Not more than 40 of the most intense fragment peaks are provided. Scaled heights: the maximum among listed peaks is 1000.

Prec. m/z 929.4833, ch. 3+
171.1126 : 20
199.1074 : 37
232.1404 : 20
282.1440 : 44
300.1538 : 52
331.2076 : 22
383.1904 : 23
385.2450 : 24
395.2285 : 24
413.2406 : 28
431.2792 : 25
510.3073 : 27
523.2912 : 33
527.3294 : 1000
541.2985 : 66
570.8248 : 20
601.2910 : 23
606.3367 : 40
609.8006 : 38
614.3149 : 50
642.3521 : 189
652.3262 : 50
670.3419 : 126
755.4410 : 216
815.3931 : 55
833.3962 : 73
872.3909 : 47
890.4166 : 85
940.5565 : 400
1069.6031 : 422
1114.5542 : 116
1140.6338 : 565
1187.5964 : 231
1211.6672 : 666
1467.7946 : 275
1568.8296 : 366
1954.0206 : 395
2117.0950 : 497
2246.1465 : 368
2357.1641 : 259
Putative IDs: {"TPTLQEYGTNLTQQAAEGKLDPVVGR": "very strong"}
Elemental formula: C120H196N34O42 | Precursor error: +1.2 ppm | Matched intensity: 97% | Cleavages seen: 19 of 25 | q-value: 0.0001 | Protein: Clp R domain-containing protein (CHLRE_43g760497v5, A0A2K3CMT5) | Position in protein: 237-262 | Species: Chlamydomonas reinhardtii | Observed mass: 2785.428 Da | Order not fixed by the main ion series: T1-P2, T9-L11, G18-K19, G25-R26
Labelled peaks: y2 232.1404; y3 331.2076; y5 527.3294; y6 642.3521; y7 755.4410; y9 940.5565; y10 1069.6031; y11 1140.6338; y11++ 570.8248; y12 1211.6672; y12++ 606.3367; y14 1467.7946; y15 1568.8296; y19 1954.0206; y20 2117.0950; y21 2246.1465; y22++ 1187.5964; b2 199.1074; b3 300.1538; b4 413.2406; b5 541.2985; b6 670.3419; b7 833.3962; b8 890.4166; b22 2357.1641; y5-NH3 510.3073; y21-H2O++ 1114.5542; b3-H2O 282.1440; b4-H2O 395.2285; b5-H2O 523.2912; b6-H2O 652.3262; b7-H2O 815.3931; a2 171.1126; a4 385.2450

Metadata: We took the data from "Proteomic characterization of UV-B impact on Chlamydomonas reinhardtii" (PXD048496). The sample originates from Chlamydomonas reinhardtii. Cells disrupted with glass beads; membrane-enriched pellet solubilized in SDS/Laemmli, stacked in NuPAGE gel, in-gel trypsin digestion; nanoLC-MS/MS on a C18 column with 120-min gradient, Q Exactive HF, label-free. Experimental condition: material: cells, membrane-enriched pellet; treatment: control (UV-B blocked); time: 16 h; medium: High Salt Medium. Peptides were produced with trypsin as the protease. Instrument of acquisition: Q Exactive HF.